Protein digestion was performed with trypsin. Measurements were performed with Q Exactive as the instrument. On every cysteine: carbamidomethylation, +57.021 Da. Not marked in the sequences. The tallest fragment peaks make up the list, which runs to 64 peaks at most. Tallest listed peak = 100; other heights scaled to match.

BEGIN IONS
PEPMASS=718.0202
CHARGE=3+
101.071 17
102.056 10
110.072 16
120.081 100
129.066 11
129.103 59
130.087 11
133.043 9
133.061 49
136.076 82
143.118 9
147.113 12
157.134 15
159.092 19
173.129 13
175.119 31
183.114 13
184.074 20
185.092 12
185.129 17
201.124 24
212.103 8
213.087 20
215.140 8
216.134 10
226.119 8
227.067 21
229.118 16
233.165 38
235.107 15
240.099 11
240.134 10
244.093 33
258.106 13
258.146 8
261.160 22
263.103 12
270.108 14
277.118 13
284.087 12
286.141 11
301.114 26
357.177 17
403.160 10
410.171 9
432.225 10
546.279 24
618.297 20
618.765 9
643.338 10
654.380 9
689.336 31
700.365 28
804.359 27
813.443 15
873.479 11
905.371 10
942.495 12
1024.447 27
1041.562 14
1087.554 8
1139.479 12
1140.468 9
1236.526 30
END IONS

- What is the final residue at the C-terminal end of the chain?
  It is arginine (R).

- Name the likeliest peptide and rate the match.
  LAIVEQYVPDGYDAWQER - 0.99

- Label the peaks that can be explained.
  - imm(Q), 101.071
- imm(E), 102.056
- imm(Y), 136.076
- a2, 157.134
- imm(W), 159.092
- y1, 175.119
- b2, 185.129
- internal-PDG, 270.108
- internal-VEQ, 357.177
- y3, 432.225
- y4, 618.297
- y10^2, 618.765
- b6, 654.380
- y5, 689.336
- y6, 804.359
- y8, 1024.447
- y9, 1139.479
- y10, 1236.526

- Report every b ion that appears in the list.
  b2 and b6.

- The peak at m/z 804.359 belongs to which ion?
  Identity of m/z 804.359: y6 - the last 6 residues (DAWQER), charge 1+.